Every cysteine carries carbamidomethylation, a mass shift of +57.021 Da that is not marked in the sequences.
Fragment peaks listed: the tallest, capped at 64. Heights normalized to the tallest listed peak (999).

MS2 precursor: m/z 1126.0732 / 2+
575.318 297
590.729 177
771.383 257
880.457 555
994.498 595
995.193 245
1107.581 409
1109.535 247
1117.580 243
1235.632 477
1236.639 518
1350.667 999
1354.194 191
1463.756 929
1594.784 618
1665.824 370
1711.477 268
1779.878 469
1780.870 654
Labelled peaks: 575.32: y5; 880.46: y8 +SFA; 994.50: y9 +N; 1107.58: y10 +L; 1235.63: y11 +Q; 1350.67: y12 +D; 1463.76: y13 +L; 1594.78: y14 +M; 1665.82: y15 +A; 1779.88: y16 +N; 771.38: b8-NH3; 1117.58: precursor-NH3++; 1236.64: y11 13C; 1780.87: y16 13C
Candidates, best first:
* IGTTVNAMLDQLNSFAAEVTR, 0.99
Chemical formula: C96H159N27O33S
Monoisotopic mass: 2250.1314 Da
Error: +0.2 ppm
Explained intensity: 87%
Protein match: histidine kinase (MXAN_6735, Q1CXM1)
Residues: 223-243
Measured neutral mass: 2250.132 Da

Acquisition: The specimen is from Myxococcus xanthus DK 1622. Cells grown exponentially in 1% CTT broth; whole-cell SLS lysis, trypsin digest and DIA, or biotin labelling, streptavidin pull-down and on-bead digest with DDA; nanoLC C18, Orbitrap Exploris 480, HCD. Recorded for this sample: strain: DK1622 background; material: cells. The digesting enzyme was trypsin. Fragment spectra were generated by HCD and measured on Orbitrap Exploris 480.